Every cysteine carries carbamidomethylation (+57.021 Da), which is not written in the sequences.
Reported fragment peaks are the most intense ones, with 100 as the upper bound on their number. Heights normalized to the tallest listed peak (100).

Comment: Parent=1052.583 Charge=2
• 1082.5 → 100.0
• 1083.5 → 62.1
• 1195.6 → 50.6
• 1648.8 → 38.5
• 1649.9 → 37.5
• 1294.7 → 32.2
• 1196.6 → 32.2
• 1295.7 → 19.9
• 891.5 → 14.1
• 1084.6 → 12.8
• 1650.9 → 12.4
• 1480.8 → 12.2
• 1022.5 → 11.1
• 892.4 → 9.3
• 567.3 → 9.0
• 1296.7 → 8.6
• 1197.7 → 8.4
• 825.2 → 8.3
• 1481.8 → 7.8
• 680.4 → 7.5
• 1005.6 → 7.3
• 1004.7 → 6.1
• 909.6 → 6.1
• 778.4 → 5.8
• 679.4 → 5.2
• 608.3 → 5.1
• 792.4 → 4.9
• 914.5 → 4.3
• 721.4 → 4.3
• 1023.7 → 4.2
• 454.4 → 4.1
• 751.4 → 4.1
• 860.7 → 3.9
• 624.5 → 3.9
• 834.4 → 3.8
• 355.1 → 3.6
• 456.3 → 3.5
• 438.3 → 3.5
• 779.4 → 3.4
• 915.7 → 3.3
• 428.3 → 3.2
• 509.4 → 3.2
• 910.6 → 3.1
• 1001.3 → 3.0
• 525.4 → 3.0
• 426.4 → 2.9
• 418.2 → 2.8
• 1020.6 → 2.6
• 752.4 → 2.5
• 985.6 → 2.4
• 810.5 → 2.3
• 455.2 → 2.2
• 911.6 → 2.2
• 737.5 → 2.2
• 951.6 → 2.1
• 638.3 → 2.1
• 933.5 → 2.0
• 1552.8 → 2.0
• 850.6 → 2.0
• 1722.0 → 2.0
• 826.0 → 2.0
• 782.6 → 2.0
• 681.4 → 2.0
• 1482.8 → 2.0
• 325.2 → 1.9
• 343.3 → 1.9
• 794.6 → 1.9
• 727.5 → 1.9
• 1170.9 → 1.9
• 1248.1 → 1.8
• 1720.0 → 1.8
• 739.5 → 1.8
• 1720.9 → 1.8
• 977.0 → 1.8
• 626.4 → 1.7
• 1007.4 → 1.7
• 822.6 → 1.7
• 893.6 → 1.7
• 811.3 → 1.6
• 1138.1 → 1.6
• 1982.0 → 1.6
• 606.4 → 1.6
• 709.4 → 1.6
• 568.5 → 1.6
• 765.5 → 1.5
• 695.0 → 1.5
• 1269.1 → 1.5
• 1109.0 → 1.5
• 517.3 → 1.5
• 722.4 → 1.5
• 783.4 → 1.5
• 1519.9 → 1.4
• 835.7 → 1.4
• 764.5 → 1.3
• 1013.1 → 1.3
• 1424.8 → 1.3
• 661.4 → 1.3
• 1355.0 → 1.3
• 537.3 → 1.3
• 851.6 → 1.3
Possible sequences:
  LGITAPAWVIPAYAYVVGSR | confident
Modified residues: none
Elemental formula: C101H154N24O25
Cleavages seen: 11 of 19
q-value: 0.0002
Taxon: Trypanosoma cruzi
Measured neutral mass: 2103.151 Da
Stretches of unproven order: L1-A5, P6-A7, V17-R20
Fragment assignments: {"1082.5": "y10", "1083.5": "y10 iso1", "1195.6": "y11", "1648.8": "y15", "1649.9": "y15 iso1", "1294.7": "y12", "1196.6": "y11 iso1", "1295.7": "y12 iso1", "891.5": "b9-H2O", "1480.8": "y13", "1022.5": "b10", "892.4": "b9-H2O iso1", "825.2": "y15++", "1481.8": "y13 iso1", "680.4": "y6", "1005.6": "b10-NH3", "1004.7": "b10-H2O", "909.6": "b9", "792.4": "b8-H2O", "914.5": "y8", "1023.7": "b10 iso1", "751.4": "y7", "624.5": "b7", "456.3": "b5", "438.3": "b5-H2O", "428.3": "a5", "910.6": "b9 iso1", "525.4": "a6", "418.2": "y4", "752.4": "y7 iso1", "985.6": "y9", "810.5": "b8", "681.4": "y6 iso1", "517.3": "y5"}

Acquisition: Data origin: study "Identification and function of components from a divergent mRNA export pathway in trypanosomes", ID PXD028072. Taxonomy: Trypanosoma cruzi Dm28c. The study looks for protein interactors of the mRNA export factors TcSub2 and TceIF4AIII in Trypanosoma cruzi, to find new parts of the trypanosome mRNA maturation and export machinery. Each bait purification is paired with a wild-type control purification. Experimental condition: strain: Dm28c; genotype: wild type. The peptides come from proteins digested with trypsin. The peptides were measured on LTQ Orbitrap XL ETD. Expect fragment mass errors of up to 0.5 m/z.